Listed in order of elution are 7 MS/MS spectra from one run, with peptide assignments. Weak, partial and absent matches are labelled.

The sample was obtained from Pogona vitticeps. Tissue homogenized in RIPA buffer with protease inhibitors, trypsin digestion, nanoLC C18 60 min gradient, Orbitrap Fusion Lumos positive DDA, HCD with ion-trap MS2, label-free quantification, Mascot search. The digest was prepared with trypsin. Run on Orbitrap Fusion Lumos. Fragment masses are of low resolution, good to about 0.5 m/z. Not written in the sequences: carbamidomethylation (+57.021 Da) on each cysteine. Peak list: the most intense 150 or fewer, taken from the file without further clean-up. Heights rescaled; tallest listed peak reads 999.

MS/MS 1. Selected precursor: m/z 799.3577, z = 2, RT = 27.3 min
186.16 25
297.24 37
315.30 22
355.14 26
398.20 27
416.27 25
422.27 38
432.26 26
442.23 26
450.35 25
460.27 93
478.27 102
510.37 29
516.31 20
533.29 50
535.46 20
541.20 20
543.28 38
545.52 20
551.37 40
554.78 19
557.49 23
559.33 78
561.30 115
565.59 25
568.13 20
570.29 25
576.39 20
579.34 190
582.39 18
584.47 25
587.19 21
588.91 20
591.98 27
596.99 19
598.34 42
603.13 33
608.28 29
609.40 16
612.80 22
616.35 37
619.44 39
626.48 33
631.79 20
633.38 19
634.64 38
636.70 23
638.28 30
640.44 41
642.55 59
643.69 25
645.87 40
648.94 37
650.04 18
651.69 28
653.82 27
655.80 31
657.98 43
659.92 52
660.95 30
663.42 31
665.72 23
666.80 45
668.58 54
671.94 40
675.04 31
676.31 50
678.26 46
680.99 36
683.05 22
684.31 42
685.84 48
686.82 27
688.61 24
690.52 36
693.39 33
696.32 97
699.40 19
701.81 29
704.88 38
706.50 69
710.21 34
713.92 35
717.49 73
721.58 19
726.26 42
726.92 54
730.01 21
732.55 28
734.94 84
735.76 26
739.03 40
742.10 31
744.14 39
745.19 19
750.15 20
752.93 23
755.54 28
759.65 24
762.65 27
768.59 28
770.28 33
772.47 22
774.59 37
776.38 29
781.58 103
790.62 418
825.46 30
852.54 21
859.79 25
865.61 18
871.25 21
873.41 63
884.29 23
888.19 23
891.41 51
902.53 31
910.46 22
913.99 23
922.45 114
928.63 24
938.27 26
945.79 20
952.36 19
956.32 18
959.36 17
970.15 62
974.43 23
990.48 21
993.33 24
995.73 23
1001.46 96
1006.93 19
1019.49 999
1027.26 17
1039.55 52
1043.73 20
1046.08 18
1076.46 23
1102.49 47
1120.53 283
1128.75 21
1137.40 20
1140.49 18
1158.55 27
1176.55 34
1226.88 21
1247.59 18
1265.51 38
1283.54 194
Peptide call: EGKYTPPEHHCDK
How sure: 99%
Competing matches: none close
PTMs: only the fixed ones; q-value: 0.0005; Species: Pogona vitticeps; Residues the ladder does not order: G2-K3, C11-K13
Ions assigned: y3 (422.27), y4 (559.33), y5 (696.32), y6 (825.46), y7 (922.45), y8 (1019.49), y9 (1120.53), y10 (1283.54), y12^2 (734.94), b3 (315.30), b4 (478.27), b5 (579.34), b6 (676.31), b8 (902.53), b9 (1039.55), b10 (1176.55), y8-H2O (1001.46), y9-H2O (1102.49), b3-H2O (297.24), b4-H2O (460.27), b5-H2O (561.30), b10-H2O (1158.55), a4 (450.35), a5 (551.37), precursor-H2O^2 (790.62)

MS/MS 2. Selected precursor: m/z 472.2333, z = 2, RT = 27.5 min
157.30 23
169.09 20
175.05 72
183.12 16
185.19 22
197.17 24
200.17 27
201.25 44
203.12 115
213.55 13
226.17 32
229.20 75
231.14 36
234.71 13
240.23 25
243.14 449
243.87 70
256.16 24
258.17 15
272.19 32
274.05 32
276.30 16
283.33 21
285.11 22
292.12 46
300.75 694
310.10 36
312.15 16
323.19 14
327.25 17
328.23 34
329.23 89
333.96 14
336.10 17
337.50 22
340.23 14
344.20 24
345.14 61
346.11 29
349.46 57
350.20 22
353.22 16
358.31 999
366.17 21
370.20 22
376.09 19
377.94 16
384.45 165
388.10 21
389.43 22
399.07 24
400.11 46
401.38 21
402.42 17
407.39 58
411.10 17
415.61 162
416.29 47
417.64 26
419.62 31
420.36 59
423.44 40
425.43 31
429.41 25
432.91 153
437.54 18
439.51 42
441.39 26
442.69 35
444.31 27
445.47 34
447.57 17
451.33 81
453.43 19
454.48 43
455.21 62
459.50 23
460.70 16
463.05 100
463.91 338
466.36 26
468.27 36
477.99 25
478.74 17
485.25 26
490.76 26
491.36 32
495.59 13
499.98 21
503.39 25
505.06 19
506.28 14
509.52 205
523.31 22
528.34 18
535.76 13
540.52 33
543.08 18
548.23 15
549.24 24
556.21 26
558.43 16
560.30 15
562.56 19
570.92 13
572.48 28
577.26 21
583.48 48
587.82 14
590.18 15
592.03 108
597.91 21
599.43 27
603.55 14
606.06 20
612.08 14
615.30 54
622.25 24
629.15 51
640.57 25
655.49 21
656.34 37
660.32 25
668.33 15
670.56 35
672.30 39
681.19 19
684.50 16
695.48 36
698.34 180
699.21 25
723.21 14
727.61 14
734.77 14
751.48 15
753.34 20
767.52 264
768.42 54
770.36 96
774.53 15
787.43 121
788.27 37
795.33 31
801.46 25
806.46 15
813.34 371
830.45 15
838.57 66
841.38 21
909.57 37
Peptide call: GDKGPQGER
How sure: 45%
Competing matches: EAGGDNKPR (5%); other (50%)
Different peptides fit this precursor.
Ions assigned (best match): y1 (175.05), b4 (358.31), b5 (455.21), b7-H2O (622.25), precursor-H2O^2 (463.05)

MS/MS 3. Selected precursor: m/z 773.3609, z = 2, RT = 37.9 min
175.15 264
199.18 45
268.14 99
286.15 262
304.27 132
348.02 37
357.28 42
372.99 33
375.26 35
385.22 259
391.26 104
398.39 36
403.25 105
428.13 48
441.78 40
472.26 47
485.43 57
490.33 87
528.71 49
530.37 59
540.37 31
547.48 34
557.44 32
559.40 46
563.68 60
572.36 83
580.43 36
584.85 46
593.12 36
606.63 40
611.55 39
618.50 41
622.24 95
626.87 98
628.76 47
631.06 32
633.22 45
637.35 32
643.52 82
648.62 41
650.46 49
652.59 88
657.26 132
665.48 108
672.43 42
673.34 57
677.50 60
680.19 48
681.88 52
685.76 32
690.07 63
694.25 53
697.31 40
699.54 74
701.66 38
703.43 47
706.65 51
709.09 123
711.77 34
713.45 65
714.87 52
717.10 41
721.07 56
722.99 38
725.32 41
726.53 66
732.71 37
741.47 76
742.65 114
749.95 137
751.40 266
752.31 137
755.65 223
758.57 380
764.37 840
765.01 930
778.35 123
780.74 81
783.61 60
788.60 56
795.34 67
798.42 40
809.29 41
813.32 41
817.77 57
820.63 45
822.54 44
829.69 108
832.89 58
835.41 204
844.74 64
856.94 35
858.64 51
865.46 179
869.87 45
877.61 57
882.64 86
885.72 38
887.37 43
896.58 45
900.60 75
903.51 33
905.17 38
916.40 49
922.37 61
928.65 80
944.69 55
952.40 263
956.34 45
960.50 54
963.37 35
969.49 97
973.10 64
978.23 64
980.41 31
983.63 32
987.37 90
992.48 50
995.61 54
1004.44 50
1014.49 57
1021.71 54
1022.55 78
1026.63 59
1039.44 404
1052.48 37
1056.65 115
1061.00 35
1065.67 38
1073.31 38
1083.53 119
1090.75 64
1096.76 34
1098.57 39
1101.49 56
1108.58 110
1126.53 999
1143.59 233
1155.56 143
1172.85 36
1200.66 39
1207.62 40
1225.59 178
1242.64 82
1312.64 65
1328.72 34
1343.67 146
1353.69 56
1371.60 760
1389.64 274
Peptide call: [+42.0106]-SSSVSSSSTFRSER
How sure: 99%
Competing matches: none close
PTMs: acetylation on the N-terminus; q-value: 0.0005; Species: Pogona vitticeps; Residues the ladder does not order: S3-V4, T9-F10, S12-E13
Ions assigned: y1 (175.15), y3 (391.26), y4 (547.48), y7 (882.64), y8 (969.49), y9 (1056.65), y10 (1143.59), y10^2 (572.36), y12^2 (665.48), y13^2 (709.09), b4 (403.25), b5 (490.33), b8 (751.40), b11 (1155.56), b13 (1371.60), y6-NH3 (778.35), y7-NH3 (865.46), y10-NH3 (1126.53), y12-NH3 (1312.64), b2-H2O (199.18), b4-H2O (385.22), b5-H2O (472.26), b13-H2O (1353.69), a4 (375.26), a13 (1343.67), b3-H2O or y2-H2O (286.15), y2 or b3 (304.27), b12-NH3 or y11-NH3 (1225.59), y11 or b12 (1242.64), precursor-H2O^2 (764.37), b8 M+1 (752.31)

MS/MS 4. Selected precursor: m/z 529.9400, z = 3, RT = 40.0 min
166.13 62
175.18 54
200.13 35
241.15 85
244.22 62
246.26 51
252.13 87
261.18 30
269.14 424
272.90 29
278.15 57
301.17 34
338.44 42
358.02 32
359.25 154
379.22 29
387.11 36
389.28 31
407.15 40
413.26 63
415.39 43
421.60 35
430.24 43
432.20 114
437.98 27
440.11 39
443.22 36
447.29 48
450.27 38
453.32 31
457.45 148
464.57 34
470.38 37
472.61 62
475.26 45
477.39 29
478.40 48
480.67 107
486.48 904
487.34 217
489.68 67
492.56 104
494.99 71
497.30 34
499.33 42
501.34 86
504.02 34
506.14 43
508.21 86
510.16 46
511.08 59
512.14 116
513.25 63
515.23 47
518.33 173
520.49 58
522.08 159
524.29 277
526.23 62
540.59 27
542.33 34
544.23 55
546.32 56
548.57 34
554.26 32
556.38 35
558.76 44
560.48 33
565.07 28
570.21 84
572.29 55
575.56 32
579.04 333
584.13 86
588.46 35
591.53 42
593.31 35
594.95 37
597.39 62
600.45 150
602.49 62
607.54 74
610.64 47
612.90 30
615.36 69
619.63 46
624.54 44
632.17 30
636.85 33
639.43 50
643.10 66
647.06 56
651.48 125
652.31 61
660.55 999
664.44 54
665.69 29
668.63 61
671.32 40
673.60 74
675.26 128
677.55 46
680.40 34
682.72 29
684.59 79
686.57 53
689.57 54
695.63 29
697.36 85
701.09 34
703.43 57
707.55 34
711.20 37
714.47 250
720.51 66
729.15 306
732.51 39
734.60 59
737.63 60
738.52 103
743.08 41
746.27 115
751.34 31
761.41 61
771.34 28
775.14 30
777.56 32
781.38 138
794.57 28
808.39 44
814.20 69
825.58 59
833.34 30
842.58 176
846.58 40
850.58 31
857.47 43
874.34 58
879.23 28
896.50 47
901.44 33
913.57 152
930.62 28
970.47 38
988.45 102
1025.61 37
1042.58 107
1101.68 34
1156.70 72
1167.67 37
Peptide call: MHYNEAQNIKLAR
How sure: 99%
Competing matches: none close
PTMs: none; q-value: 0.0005; Species: Pogona vitticeps; Residues the ladder does not order: none
Ions assigned: y1 (175.18), y2 (246.26), y3 (359.25), y4 (487.34), y5 (600.45), y6 (714.47), y7 (842.58), y8 (913.57), y8^2 (457.45), y9 (1042.58), y9^2 (522.08), y10 (1156.70), y10^2 (579.04), y11^2 (660.55), y12^2 (729.15), y12^3 (486.48), b2 (269.14), b3 (432.20), b5 (675.26), b6 (746.27), b7 (874.34), b8 (988.45), y11-H2O^2 (651.48), b2-NH3 (252.13), a2 (241.15), precursor-H2O^3 (524.29)

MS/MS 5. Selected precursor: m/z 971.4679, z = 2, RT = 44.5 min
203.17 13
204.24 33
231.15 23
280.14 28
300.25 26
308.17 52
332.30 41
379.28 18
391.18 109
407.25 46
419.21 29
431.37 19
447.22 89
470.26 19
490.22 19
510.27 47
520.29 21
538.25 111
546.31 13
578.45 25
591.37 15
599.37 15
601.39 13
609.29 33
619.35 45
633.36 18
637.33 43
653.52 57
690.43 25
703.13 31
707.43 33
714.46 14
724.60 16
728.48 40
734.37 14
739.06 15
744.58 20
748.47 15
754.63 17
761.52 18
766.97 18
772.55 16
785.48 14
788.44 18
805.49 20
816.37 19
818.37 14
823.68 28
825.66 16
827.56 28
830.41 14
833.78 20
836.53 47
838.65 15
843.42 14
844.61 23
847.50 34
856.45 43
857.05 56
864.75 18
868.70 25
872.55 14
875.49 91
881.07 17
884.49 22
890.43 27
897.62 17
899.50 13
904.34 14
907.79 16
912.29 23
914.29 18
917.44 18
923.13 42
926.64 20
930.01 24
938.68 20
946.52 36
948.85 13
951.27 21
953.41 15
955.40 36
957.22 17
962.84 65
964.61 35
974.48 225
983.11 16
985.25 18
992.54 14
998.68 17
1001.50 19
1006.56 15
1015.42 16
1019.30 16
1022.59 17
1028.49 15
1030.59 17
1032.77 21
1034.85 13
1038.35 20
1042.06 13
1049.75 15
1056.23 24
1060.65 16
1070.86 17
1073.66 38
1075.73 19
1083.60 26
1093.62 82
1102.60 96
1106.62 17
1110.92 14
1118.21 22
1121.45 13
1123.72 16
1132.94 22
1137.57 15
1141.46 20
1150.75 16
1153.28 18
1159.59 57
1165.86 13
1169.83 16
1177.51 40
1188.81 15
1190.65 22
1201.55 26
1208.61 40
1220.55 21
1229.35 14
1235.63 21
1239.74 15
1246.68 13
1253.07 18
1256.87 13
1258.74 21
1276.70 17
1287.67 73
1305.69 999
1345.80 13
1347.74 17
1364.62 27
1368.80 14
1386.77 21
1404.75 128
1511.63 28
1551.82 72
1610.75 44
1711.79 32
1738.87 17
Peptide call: TECFVPDEKEEFVKGK
How sure: 99%
Competing matches: none close
PTMs: only the fixed ones; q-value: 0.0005; Species: Pogona vitticeps; Residues the ladder does not order: T1-E2, G15-K16
Ions assigned: y2 (204.24), y3 (332.30), y5 (578.45), y6 (707.43), y7 (836.53), y8 (964.61), y9 (1093.62), y10 (1208.61), y11 (1305.69), y11^2 (653.52), y12 (1404.75), y13 (1551.82), y14 (1711.79), y14^2 (856.45), b2 (231.15), b3 (391.18), b4 (538.25), b5 (637.33), b10 (1235.63), b11 (1364.62), b12 (1511.63), b13 (1610.75), y6-NH3 (690.43), y8-H2O (946.52), y10-H2O (1190.65), y11-H2O (1287.67), y12-H2O (1386.77), b4-H2O (520.29), b5-H2O (619.35), a4 (510.27), a5 (609.29)

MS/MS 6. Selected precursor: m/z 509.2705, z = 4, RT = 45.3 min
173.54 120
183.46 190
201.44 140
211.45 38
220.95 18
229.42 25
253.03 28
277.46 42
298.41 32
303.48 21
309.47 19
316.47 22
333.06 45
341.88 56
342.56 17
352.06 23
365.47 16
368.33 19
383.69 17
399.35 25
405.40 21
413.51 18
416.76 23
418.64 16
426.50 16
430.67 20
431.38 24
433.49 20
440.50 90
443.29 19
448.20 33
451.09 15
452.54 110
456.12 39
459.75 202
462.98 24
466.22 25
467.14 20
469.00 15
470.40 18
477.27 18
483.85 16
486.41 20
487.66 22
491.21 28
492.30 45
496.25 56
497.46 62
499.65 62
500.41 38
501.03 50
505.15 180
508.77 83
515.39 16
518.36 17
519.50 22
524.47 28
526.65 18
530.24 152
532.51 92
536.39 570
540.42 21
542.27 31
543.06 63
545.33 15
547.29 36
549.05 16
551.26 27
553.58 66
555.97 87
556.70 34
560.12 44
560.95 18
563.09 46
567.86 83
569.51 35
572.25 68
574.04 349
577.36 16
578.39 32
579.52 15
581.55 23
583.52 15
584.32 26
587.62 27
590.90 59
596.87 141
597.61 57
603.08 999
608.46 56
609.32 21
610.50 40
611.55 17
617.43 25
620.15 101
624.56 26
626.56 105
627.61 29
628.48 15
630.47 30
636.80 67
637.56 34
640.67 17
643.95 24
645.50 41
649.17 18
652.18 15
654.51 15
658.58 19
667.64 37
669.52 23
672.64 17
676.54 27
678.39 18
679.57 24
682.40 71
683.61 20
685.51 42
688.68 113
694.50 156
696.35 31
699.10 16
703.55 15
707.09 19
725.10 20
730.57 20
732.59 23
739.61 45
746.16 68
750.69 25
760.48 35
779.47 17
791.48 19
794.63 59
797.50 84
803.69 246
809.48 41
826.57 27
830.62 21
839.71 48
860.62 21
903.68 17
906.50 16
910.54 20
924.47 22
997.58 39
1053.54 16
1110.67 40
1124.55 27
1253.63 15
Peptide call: EVSLDDHKLSLDELHRK
How sure: 99%
Competing matches: none close
PTMs: none; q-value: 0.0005; Species: Pogona vitticeps; Residues the ladder does not order: E1-V2, E13-L14, H15-K17
Ions assigned: y3 (440.50), y5 (682.40), y6 (797.50), y8 (997.58), y9 (1110.67), y9^2 (555.97), y10^2 (620.15), y11^2 (688.68), y11^3 (459.75), y13^2 (803.69), y14^3 (574.04), y15^3 (603.08), b8 (924.47), b10 (1124.55), b14^3 (532.51), y14-H2O^3 (567.86), y15-H2O^3 (596.87), y13^3 or y4-NH3 (536.39), precursor-H2O^4 (505.15)

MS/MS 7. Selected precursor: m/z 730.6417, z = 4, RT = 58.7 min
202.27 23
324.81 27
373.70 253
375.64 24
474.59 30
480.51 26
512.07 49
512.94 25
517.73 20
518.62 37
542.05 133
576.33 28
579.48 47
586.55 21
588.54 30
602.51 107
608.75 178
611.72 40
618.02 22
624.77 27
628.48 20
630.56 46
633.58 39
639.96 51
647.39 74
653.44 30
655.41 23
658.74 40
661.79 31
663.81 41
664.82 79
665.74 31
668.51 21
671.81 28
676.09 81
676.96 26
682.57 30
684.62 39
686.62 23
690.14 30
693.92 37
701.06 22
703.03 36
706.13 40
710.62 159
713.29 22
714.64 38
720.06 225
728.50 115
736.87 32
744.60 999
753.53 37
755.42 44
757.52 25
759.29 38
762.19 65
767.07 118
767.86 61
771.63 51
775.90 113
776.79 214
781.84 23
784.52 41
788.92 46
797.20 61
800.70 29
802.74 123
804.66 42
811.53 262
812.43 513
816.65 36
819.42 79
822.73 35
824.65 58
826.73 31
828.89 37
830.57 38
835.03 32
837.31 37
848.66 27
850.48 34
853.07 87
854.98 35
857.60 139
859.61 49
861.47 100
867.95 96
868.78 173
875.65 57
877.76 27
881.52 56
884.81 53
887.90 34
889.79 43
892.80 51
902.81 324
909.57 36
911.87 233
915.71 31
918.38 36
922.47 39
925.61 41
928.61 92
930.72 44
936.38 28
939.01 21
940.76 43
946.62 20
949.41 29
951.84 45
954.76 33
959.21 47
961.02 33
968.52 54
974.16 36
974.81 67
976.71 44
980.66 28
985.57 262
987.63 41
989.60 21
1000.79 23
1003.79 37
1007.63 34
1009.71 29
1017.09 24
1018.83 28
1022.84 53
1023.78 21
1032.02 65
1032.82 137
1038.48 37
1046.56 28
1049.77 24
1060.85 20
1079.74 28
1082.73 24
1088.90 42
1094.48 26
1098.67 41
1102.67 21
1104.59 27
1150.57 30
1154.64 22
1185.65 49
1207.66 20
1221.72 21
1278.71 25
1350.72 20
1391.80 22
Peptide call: ASGKPRPLTNQAESLAISLGALPPQSCR
How sure: 99%
Competing matches: none close
PTMs: only the fixed ones; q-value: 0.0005; Species: Pogona vitticeps; Residues the ladder does not order: A1-A12, S14-L15, P24-R28
Ions assigned: y5 (647.39), y6 (744.60), y7 (857.60), y8 (928.61), y9 (985.57), y10 (1098.67), b12 (1221.72), b13^2 (676.09), b15^2 (775.90), b16^2 (811.53), b17^2 (867.95), b18^2 (911.87), b14-H2O^2 (710.62), b15-H2O^2 (767.07), b16-H2O^2 (802.74)